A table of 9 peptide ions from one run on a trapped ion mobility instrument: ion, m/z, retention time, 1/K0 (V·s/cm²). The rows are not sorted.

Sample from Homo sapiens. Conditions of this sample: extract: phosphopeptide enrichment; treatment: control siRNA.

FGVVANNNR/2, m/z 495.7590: 13.4 min, 1/K0 0.816
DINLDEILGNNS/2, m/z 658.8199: 41.4 min, 1/K0 0.914
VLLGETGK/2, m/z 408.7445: 14.4 min, 1/K0 0.756
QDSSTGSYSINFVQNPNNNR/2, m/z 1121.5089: 27.2 min, 1/K0 1.179
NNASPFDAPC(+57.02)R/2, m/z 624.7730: 17.7 min, 1/K0 0.885
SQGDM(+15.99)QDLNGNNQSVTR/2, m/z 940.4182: 10.2 min, 1/K0 1.064
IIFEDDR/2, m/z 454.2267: 20.6 min, 1/K0 0.786
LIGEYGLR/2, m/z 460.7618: 23.7 min, 1/K0 0.807
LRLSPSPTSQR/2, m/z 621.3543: 17.3 min, 1/K0 0.896